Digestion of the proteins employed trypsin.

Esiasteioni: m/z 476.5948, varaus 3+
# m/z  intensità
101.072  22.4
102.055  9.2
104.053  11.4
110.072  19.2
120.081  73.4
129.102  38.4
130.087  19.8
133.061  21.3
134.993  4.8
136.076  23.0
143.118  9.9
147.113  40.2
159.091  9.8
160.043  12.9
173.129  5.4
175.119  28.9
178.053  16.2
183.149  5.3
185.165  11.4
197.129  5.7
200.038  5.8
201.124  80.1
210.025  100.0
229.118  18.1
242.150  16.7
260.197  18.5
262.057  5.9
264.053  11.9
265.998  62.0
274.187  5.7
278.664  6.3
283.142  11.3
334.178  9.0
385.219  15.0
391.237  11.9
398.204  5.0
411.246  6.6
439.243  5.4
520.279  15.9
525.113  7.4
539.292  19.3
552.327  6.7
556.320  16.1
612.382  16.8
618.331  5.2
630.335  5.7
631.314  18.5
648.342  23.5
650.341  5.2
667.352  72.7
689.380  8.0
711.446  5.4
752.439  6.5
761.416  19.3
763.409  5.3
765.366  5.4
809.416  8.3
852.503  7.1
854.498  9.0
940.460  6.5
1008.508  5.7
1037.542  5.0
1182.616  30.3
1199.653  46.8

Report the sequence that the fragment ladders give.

Precursor at m/z 476.5948 and 3+, hence neutral mass 1426.763 Da.

y series read C-terminus first; origin at water plus a proton (19.018):
y1 147.113: +128.095 = K
y2 260.197: +113.084 = L/I
y3 391.237: +131.040 = M
y4 520.279: +129.042 = E
y5 648.342: +128.063 = Q
y6 761.416: +113.074 = L/I
y? 1199.653: +438.237 = a gap (residues unknown)
Whole peptide (MH+) minus the last y ion: 228.12 = perhaps D + L/I, or E + V (order unknown)

b ladder from the N-terminus, baseline proton = 1.007:
b2 229.118: +228.111 = perhaps D + L/I, or E + V, or M + P (order unknown)
b3 385.219: +156.101 = R
b5 539.292: +154.073 = perhaps G + P (order unknown)
b6 667.352: +128.060 = Q
b? 1037.542: +370.190 = a gap (residues unknown)
Gap from the last b ion to MH+ - H2O: 372.22 = a gap (residues unknown)

Result: [228.111 Da]R[154.073 Da]QLQEMLK, incomplete where a mass is shown. Any L could be I.

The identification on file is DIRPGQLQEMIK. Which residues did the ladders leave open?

DI accounts for the 228.111 gap (calc. 228.111).
PG accounts for the 154.073 gap (calc. 154.074).
The peptide's calculated mass is 1426.760 Da.

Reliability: firm, 99%
Annotation:
| m/z | ion |
|---|---|
| 147.113 | y1 |
| 260.197 | y2 |
| 391.237 | y3 |
| 520.279 | y4 |
| 648.342 | y5 |
| 761.416 | y6 |
| 1199.653 | y10 |
| 229.118 | b2 |
| 385.219 | b3 |
| 539.292 | b5 |
| 667.352 | b6 |
| 334.178 | b6^2 |
| 1037.542 | b9 |
| 129.102 | y1-H2O |
| 130.087 | y1-NH3 |
| 631.314 | y5-NH3 |
| 1182.616 | y10-NH3 |
| 763.409 | b7-NH3 |
| 201.124 | a2 |
| 242.150 | int(QL) |
| 283.142 | int(PGQ) |
| 439.243 | int(RPGQ) |
| 101.072 | imm Q |
| 102.055 | imm E |
| 104.053 | imm M |